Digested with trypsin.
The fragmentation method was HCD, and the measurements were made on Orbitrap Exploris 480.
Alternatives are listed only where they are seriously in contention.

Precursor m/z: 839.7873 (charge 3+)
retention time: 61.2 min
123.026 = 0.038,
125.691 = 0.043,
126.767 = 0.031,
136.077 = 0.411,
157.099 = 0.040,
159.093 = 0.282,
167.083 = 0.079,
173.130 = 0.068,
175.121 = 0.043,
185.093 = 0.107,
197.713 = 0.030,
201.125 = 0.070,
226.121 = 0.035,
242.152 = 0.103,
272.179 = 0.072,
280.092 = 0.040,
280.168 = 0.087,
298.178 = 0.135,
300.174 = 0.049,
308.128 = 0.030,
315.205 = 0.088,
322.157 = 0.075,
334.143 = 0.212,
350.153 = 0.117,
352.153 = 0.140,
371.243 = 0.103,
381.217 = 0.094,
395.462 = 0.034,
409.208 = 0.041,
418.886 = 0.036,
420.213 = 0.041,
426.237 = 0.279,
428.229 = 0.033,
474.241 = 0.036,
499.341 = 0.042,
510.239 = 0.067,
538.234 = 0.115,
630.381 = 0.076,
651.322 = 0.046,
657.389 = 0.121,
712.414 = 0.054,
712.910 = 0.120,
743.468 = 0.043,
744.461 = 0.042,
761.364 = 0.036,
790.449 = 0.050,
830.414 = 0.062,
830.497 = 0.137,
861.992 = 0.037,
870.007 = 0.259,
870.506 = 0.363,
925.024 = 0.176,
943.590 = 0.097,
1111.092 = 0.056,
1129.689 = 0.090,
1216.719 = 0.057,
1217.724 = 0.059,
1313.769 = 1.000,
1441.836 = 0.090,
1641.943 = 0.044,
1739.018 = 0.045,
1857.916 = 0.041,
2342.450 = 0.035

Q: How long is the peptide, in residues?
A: Peptide length = 22 residues.

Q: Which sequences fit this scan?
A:
- TSYWLQPSLQPSSVISIMKPVR, probability 99%

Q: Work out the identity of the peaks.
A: 136.08 imm. Y; 157.10 internal-PS-CO; 159.09 imm. W; 167.08 internal-PS-H2O; 173.13 internal-SL-CO; 175.12 y1; 185.09 internal-PS; 201.13 internal-SL; 226.12 internal-QP; 242.15 internal-LQ; 272.18 internal-WL-CO; 280.17 internal-PSL-H2O; 298.18 internal-PSL; 300.17 internal-WL; 322.16 internal-YW-CO; 334.14 b3-H2O; 350.15 internal-YW; 352.15 b3; 371.24 y3; 426.24 internal-LQPS; 499.34 y4; 510.24 a4; 538.23 b4; 630.38 y5; 651.32 b5; 657.39 y12²⁺; 712.41 y13-H2O²⁺; 712.91 y13-NH3²⁺; 743.47 y6; 761.36 b6-H2O; 830.50 y7; 870.01 y16²⁺; 870.51 y16²⁺+i; 925.02 y17-H2O²⁺; 943.59 y8; 1129.69 y10; 1216.72 y11; 1217.72 y11+i; 1313.77 y12; 1441.84 y13; 1641.94 y15; 1739.02 y16

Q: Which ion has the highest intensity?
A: m/z 1313.769: y12, the last 12 residues (PSSVISIMKPVR), charge 1+.

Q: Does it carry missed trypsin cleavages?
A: No missed sites.